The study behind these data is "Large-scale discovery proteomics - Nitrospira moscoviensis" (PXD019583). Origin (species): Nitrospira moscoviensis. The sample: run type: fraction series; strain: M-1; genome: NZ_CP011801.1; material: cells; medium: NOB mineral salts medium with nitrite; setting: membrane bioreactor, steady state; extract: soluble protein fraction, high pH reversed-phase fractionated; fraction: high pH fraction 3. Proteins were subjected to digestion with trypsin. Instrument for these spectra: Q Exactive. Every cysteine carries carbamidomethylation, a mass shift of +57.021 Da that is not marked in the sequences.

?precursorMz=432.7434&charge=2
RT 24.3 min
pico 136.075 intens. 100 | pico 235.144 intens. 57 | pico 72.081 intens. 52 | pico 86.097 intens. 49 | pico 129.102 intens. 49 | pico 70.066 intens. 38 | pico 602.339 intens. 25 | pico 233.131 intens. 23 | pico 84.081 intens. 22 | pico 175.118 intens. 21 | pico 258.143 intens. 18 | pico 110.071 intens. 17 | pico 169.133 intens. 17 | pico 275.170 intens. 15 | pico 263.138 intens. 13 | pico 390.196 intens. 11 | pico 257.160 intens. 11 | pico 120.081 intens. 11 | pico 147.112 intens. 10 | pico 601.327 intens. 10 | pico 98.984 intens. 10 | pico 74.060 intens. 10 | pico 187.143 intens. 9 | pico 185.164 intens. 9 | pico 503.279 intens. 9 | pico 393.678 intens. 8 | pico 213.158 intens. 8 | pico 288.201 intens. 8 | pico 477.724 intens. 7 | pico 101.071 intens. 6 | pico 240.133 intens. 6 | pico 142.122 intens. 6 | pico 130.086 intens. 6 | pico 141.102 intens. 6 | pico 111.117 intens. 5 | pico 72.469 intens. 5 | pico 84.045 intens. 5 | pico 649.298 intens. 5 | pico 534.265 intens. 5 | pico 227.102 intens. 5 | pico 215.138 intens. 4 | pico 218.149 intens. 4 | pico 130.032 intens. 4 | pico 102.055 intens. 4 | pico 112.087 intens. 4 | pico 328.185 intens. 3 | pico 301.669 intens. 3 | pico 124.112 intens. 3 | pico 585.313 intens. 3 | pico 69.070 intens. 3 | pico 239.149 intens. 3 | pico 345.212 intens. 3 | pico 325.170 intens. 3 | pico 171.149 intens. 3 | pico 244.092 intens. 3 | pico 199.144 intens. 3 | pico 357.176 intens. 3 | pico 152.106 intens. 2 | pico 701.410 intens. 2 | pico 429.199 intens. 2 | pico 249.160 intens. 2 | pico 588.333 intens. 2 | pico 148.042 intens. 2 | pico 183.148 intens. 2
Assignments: 147.11 [y1 +K], 275.17 [y2 +Q], 390.20 [y3 +D], 503.28 [y4 +L], 701.41 [y6 +VV], 263.14 [b2 +YV], 129.10 [y1-H2O], 130.09 [y1-NH3], 257.16 [y2-H2O], 258.14 [y2-NH3], 235.14 [a2], 171.15 [internal VV-CO], 185.16 [internal VL-CO], 199.14 [internal VV], 213.16 [internal VL], 244.09 [internal DQ], 328.19 [internal VLD], 357.18 [internal LDQ], 72.08 [imm V], 84.05 [imm Q-NH3], 84.08 [imm K-NH3], 86.10 [imm L/I], 101.07 [imm Q], 136.08 [imm Y]
Match: YVVLDQK
Confidence: very strong, 99%
Competing matches: none found
Modified residues: none | Molecular formula: C40H65N9O12 | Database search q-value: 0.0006